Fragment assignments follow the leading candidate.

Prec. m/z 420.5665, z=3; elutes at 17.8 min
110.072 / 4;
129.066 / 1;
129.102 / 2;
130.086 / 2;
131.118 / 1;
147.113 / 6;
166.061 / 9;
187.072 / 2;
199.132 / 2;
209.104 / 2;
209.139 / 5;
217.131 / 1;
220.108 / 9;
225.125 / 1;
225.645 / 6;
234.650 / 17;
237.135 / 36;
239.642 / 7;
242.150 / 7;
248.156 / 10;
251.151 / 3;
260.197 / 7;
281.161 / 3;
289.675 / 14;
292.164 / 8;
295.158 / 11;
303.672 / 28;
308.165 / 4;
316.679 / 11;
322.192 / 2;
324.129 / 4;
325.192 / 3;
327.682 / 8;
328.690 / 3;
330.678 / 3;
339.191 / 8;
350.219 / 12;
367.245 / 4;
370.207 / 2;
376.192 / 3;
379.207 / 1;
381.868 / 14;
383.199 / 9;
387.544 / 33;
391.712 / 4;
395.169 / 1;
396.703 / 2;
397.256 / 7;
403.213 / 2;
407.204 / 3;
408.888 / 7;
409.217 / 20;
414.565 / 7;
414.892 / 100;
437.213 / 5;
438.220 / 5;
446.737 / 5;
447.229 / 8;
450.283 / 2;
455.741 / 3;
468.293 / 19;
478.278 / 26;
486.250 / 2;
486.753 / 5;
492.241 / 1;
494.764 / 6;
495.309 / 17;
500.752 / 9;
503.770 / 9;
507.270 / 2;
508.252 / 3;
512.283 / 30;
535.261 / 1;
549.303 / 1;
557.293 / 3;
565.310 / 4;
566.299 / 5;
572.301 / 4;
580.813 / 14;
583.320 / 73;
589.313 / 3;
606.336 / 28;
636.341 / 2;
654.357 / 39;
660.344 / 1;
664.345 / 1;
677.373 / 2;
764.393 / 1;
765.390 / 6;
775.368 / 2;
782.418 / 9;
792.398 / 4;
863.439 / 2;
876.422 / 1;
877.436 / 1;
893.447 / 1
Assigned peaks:
147.113,y(1)
260.197,y(2)
397.256,y(3)
199.132,y(3)++
468.293,y(4)
234.650,y(4)++
583.320,y(5)
292.164,y(5)++
654.357,y(6)
327.682,y(6)++
782.418,y(7)
391.712,y(7)++
455.741,y(8)++
512.283,y(9)++
580.813,y(10)++
387.544,y(10)+++
237.135,b(2)
350.219,b(3)
478.278,b(4)
239.642,b(4)++
606.336,b(5)
303.672,b(5)++
677.373,b(6)
339.191,b(6)++
792.398,b(7)
396.703,b(7)++
863.439,b(8)
500.752,b(9)++
557.293,b(10)++
129.102,y(1)-H2O
130.086,y(1)-NH3
450.283,y(4)-H2O
565.310,y(5)-H2O
566.299,y(5)-NH3
636.341,y(6)-H2O
765.390,y(7)-NH3
383.199,y(7)-NH3++
893.447,y(8)-NH3
446.737,y(8)-H2O++
447.229,y(8)-NH3++
503.770,y(9)-NH3++
572.301,y(10)-NH3++
589.313,b(5)-NH3
295.158,b(5)-NH3++
660.344,b(6)-NH3
330.678,b(6)-NH3++
775.368,b(7)-NH3
492.241,b(9)-NH3++
209.139,a(2)
414.565,precursor-H2O+++
414.892,precursor-NH3+++
187.072,int AD
209.104,int AH
242.150,int LQ
251.151,int HL
324.129,int DAH
370.207,int LQQ
379.207,int HLQ
395.169,int ADAH
437.213,int DAHL
507.270,int HLQQ
110.072,immonium H
Ranked matches:
1. VHLQQADAHLK	0.99
Modifications: none
Theoretical neutral mass: 1258.6782 Da
Intensity explained: 79%
Backbone bonds with an ion: 10 of 10

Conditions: Experimental condition: run type: standard. Which fragmentation method? HCD. Origin: chemical peptide synthesis.